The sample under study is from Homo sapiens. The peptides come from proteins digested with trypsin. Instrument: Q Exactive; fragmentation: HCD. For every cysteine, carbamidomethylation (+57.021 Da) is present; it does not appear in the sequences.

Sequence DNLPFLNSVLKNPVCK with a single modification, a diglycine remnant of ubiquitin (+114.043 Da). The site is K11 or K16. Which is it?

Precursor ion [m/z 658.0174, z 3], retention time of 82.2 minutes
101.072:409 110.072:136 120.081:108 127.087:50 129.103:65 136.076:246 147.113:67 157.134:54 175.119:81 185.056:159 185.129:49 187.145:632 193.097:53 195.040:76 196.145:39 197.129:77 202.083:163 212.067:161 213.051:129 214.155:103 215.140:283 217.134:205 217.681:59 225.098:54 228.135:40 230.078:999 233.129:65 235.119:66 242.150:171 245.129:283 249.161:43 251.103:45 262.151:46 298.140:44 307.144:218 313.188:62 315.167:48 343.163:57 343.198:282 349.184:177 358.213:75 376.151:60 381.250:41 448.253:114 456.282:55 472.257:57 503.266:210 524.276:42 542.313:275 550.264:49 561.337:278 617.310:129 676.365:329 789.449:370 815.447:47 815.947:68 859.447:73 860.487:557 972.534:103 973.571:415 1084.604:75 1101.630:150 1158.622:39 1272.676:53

A modification at K11 accounts for y(1) at 147.113, y(2) at 307.144 and y(4) at 503.266, whereas one at K16 does not. K11 carries the modification: DNLPFLNSVLK(gg)NPVCK.

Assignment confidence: 0.99
Fragment annotation: 120.081 = imm(F) | 129.103 = y(1)-H2O | 147.113 = y(1) | 202.083 = a(2) | 212.067 = b(2)-H2O | 213.051 = b(2)-NH3 | 230.078 = b(2) | 307.144 = y(2) | 315.167 = a(3) | 343.163 = b(3) | 358.213 = LPF internal | 472.257 = NLPF internal | 503.266 = y(4) | 617.310 = y(5) | 815.447 = y(13) 2+ | 815.947 = y(13) 2+ 13C | 859.447 = y(6) | 972.534 = y(7) | 1158.622 = y(9) | 1272.676 = y(10)
Probably mixed in: TLQLALDLVSSR, charge 2, m/z 658.38; its peaks: 175.119 = y(1) | 215.140 = b(2) | 262.151 = y(2) | 343.198 = b(3) | 349.184 = y(3) | 448.253 = y(4) | 456.282 = b(4) | 561.337 = y(5) | 676.365 = y(6) | 789.449 = y(7) | 860.487 = y(8) | 973.571 = y(9) | 1101.630 = y(10)